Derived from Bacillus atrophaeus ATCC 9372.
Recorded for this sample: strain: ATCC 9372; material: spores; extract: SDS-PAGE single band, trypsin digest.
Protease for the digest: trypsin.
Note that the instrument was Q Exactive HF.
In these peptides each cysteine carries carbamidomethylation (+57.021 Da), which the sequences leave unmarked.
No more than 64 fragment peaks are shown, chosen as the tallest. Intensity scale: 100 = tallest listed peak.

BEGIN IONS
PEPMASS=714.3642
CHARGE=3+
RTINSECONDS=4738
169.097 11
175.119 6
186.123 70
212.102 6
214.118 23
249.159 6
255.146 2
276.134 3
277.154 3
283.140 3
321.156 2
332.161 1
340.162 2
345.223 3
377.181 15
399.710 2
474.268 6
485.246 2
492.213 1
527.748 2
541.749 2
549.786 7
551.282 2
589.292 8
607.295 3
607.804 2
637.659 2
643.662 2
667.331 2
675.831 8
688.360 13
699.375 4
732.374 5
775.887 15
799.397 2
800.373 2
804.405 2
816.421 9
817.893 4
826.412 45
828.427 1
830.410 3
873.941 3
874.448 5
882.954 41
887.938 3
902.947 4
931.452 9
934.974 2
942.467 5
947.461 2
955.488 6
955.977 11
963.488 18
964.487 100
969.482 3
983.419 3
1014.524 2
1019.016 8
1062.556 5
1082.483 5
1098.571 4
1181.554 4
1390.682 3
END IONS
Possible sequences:
#1 NVYLTSLHDRNETLFYR	confident, 99%
Elemental formula: C96H145N27O29; Calculated mass: 2140.0702 Da; Precursor error: +0.3 ppm; Explained intensity: 71%; Bond coverage: 13 of 16; Source protein: Malate dehydrogenase (BATR1942_12745, A0ABM5M063); Residues: 75-91; Taxon: Bacillus atrophaeus; Stretches of unproven order: N1-V2, T13-L14, F15-Y16
Assignments:
175.119 → y1
186.123 → a2
214.118 → b2
249.159 → internal YL-CO
277.154 → internal YL
321.156 → y2-NH3
377.181 → b3
485.246 → y3
549.786 → y8²⁺
607.295 → y9²⁺
675.831 → y10²⁺
699.375 → y5
732.374 → y11²⁺
775.887 → y12²⁺
817.893 → y13-NH3²⁺
826.412 → y13²⁺
828.427 → y6
873.941 → y14-H2O²⁺
874.448 → y14-NH3²⁺
882.954 → y14²⁺
942.467 → y7
955.488 → y15-H2O²⁺
955.977 → y15-NH3²⁺
964.487 → y15²⁺
1098.571 → y8
Looks chimeric with: GGPAGGDGGKGGDVVFQVDEGLR, 3+, precursor 715.35. Ions: b3 212.102, b4 283.140, b5 340.162, y3 345.223, y4 474.268, y5 589.292, y6 688.360, y7 816.421, y8 963.488, b13 983.419, y9 1062.556, b14 1082.483, b15 1181.554